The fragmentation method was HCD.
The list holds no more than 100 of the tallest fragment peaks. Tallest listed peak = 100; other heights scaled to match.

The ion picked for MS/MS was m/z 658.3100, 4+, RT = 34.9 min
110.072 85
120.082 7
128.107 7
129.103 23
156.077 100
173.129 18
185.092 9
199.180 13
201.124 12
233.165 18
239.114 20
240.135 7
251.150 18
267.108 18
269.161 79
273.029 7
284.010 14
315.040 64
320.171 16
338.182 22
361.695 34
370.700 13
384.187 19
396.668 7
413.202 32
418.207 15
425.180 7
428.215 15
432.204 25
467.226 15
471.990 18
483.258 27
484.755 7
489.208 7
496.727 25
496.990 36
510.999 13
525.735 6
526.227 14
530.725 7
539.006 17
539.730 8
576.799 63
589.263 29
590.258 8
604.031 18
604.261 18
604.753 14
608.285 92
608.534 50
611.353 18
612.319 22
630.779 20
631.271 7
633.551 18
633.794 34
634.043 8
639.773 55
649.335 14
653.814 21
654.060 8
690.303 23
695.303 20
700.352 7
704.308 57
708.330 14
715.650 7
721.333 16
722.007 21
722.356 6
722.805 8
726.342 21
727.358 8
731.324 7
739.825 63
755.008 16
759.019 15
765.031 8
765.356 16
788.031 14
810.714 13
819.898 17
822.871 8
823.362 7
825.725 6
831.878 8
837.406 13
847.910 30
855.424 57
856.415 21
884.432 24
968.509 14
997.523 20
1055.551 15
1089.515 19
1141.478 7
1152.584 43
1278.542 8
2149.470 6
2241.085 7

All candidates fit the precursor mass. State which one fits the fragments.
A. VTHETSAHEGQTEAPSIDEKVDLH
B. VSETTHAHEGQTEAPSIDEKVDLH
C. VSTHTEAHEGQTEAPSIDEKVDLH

A, which is VTHETSAHEGQTEAPSIDEKVDLH.

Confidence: 99%
Fragment annotation:
156.077,y1
608.285,y22++++
110.072,imm(H)
269.161,y2
576.799,y10++
739.825,b14++
704.308,b13++
855.424,y7
608.534,y22++++ M+1
1152.584,y10
361.695,y6-H2O++
413.202,internal PSID
589.263,b11++
483.258,y4
432.204,b8++
496.727,b9++
884.432,y16++
338.182,b3
612.319,y11++
722.007,y20+++
726.342,b7
653.814,precursor-H2O++++
630.779,b12-H2O++
695.303,b13-H2O++
239.114,internal TH
384.187,y3
173.129,a2
267.108,internal HE
633.551,y23++++
251.150,y2-H2O
611.353,y5
819.898,y15++
320.171,b3-H2O
467.226,b4
1055.551,y9
428.215,y7++
708.330,b7-H2O
788.031,b22+++
968.509,y8
370.700,y6++
837.406,y7-H2O
810.714,y22+++
201.124,b2
185.092,internal PS
831.878,b16++
765.031,y21+++
654.060,precursor-NH3++++
727.358,y13++
822.871,b16-H2O++
823.362,b16-NH3++
731.324,b14-NH3++
425.180,internal SAHE
631.271,b12-NH3++
484.755,y8++
825.725,b23+++